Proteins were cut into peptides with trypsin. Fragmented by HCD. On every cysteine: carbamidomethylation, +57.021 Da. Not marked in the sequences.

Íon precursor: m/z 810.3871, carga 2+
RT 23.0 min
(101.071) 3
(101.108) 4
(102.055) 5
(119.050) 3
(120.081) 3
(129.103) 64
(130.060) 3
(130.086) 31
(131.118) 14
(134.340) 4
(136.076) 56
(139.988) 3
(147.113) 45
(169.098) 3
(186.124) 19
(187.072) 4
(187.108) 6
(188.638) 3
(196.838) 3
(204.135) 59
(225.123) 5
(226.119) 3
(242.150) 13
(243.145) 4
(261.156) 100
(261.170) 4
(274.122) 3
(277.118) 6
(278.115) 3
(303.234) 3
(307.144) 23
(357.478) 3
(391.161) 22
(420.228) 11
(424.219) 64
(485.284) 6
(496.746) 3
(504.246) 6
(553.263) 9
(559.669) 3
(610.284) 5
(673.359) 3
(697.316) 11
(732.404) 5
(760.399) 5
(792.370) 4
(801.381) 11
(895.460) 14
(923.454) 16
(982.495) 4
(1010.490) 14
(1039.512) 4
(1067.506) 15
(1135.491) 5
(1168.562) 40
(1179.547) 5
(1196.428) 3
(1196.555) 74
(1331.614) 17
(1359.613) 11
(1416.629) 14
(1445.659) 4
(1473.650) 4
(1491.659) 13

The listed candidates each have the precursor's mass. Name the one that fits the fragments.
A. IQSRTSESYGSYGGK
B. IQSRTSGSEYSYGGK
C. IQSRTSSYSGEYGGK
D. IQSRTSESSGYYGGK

Candidate C.

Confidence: high
Interpreted peaks:
- immonium Q, 101.071
- immonium K, 101.108
- immonium E, 102.055
- y1-H2O, 129.103
- y1-NH3, 130.086
- immonium Y, 136.076
- y1, 147.113
- y2-H2O, 186.124
- int GE, 187.072
- y2-NH3, 187.108
- y2, 204.135
- b2-NH3, 225.123
- b2, 242.150
- y3-H2O, 243.145
- y3, 261.156
- int YGG, 278.115
- y4, 424.219
- b4, 485.284
- b9-H2O²⁺, 496.746
- y5, 553.263
- y6, 610.284
- b6, 673.359
- y7, 697.316
- a7, 732.404
- b7, 760.399
- prec-H2O²⁺, 801.381
- a8, 895.460
- b8, 923.454
- a9, 982.495
- b9, 1010.490
- a10, 1039.512
- b10, 1067.506
- y11, 1135.491
- a11, 1168.562
- b11, 1196.555
- b12, 1359.613
- b13, 1416.629
- a14, 1445.659
- b14, 1473.650